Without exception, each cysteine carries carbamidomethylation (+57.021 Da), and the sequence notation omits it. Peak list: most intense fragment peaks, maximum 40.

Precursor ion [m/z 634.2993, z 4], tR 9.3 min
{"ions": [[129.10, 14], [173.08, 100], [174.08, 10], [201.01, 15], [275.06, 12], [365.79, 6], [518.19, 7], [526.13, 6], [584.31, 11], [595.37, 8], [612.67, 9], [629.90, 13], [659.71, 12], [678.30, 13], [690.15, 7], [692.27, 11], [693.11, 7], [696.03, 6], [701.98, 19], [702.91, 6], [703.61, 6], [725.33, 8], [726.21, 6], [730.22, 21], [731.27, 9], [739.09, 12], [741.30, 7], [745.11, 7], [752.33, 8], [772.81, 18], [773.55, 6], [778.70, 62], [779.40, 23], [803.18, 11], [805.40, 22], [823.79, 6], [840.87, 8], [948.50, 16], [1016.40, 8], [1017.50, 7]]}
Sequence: SITEAHSQAPETHESAQPDKDAGK [high]
Modified residues: none
Monoisotopic mass: 2533.1681 Da
Error: +0.0 ppm
Organism: Drosophila melanogaster
Observed mass: 2533.168 Da
What each peak is:
- 129.10: y1-H2O
- 173.08: a2
- 201.01: b2
- 275.06: y3
- 365.79: y7++
- 518.19: y5
- 629.90: precursor-H2O++++
- 678.30: y19+++
- 692.27: y13++
- 701.98: y20+++
- 730.22: y7
- 731.27: y7 iso1
- 745.11: y21+++
- 778.70: y22+++
- 803.18: b15++
- 805.40: y15++
- 840.87: y16++
- 948.50: y18++
- 1016.40: y10

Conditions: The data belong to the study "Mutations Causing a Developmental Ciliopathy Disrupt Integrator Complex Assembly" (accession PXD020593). Species listed for the study: Drosophila melanogaster and Homo sapiens. Protease for the digest: trypsin. For these measurements the instrument was Orbitrap Fusion. MS2 resolution: low (0.5 m/z tolerance).